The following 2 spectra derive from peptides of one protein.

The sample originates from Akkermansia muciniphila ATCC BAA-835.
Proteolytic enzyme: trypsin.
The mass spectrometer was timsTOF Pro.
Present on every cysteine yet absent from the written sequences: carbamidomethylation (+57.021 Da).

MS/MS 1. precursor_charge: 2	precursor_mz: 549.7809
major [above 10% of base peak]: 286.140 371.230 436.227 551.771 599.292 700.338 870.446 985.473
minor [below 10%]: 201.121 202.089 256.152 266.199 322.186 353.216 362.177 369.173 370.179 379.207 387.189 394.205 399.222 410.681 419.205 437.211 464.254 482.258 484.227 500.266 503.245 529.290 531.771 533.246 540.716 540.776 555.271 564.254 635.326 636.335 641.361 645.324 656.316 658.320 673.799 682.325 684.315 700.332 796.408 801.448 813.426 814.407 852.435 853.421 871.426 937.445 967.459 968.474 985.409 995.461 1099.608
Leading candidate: LDGLTYGGFR
Posterior probability: 99%
Alternatives: none in contention
Ion assignments:
y2+: 322.186
y3+: 379.207
y4+: 436.227
y5+: 599.292
y6+: 700.338
y7+: 813.426
y8+: 870.446
y9+: 985.473
b3+: 286.140
b4+: 399.222
b5+: 500.266
y3-NH3+: 362.177
y4-NH3+: 419.205
y6-H2O+: 682.325
y7-NH3+: 796.408
y8-H2O+: 852.435
y8-NH3+: 853.421
y9-H2O+: 967.459
y9-H2O++: 484.227
b5-H2O+: 482.258
b6-H2O+: 645.324
a2+: 201.121
a4+: 371.230
parent-H2O++: 540.776

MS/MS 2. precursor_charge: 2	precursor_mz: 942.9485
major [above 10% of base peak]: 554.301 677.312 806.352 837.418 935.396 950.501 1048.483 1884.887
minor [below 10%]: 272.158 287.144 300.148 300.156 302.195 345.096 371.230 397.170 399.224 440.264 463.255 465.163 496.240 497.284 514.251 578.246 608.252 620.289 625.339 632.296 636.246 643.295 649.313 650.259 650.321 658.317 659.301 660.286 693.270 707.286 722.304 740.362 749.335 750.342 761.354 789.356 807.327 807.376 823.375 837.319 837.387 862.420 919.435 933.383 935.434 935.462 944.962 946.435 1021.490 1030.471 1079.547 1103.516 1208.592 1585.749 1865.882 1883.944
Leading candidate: GEIVDYEEIPDAGGPPAR
Posterior probability: 99%
Alternatives: none in contention
Ion assignments:
y4+: 440.264
y5+: 497.284
y6+: 554.301
y7+: 625.339
y8+: 740.362
y9+: 837.418
y10+: 950.501
y11+: 1079.547
y12+: 1208.592
y15+: 1585.749
b3+: 300.156
b4+: 399.224
b5+: 514.251
b6+: 677.312
b7+: 806.352
b8+: 935.396
b9+: 1048.483
b5-H2O+: 496.240
b6-H2O+: 659.301
b9-H2O+: 1030.471
a3+: 272.158
a4+: 371.230
parent+: 1884.887

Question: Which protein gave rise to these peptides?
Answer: Uncharacterized protein (Amuc_1786, B2UMP8).

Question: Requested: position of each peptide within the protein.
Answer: LDGLTYGGFR (223-232), GEIVDYEEIPDAGGPPAR (253-270).

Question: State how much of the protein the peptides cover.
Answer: 10% (28 of 278 residues).